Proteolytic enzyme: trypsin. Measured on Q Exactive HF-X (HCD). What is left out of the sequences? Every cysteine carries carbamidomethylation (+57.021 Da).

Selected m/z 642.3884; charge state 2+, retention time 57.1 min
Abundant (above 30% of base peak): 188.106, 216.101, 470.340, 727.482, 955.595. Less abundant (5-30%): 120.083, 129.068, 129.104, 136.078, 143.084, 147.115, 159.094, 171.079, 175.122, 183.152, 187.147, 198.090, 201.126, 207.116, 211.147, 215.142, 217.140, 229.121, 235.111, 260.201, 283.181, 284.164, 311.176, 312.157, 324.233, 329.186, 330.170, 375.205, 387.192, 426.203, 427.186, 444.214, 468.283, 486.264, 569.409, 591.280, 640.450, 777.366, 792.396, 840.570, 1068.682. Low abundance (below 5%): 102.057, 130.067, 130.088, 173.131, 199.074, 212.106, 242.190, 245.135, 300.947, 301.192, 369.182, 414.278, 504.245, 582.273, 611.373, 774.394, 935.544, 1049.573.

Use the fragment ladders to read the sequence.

The precursor ion (m/z 642.3884, charge 2+) has a neutral mass of 1282.762 Da.

y series, read from the C-terminus, starting from water plus a proton (19.018):
y1 147.115: +128.097 = K
y2 260.201: +113.086 = L/I
y4 470.340: +210.139 = a mass that would fit L/I + P
y5 569.409: +99.069 = V
y6 640.450: +71.041 = A
y7 727.482: +87.032 = S
y8 840.570: +113.088 = L/I
y9 955.595: +115.025 = D
y10 1068.682: +113.087 = L/I
Delta mass, final y ion to intact peptide (MH+): 215.09 = a mass that would fit N + T, or Q + S

b series, reading in from the N-terminus, initial value a proton (1.007):
b2 216.101: +215.094 = a mass that would fit N + T, or Q + S
b3 329.186: +113.085 = L/I
b4 444.214: +115.028 = D

Putting the steps together: [gap 215.094]LDLSAV[gap 210.139]LK. This is not a full sequence. L = Leu or Ile.

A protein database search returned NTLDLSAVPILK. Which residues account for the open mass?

NT weighs 215.091, for the gap of 215.094.
PI weighs 210.137, for the gap of 210.139.
Calculated mass 1282.750 Da; observed 1282.762 Da.

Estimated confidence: fairly confident, 90%
Fragment assignments:
129.104,y_1-H2O
130.088,y_1-NH3
147.115,y_1
173.131,int LS-CO
183.152,int PI-CO
187.147,int TL-CO
188.106,a_2
198.090,b_2-H2O
199.074,b_2-NH3
201.126,int LS
211.147,int PI
215.142,int TL
216.101,b_2
229.121,int LD
242.190,y_2-H2O
260.201,y_2
301.192,a_3
311.176,b_3-H2O
312.157,b_3-NH3
324.233,int PIL
329.186,b_3
330.170,int TLD
387.192,int DLSA
426.203,b_4-H2O
427.186,b_4-NH3
444.214,b_4
470.340,y_4
569.409,y_5
640.450,y_6
727.482,y_7
840.570,y_8
955.595,y_9
1068.682,y_10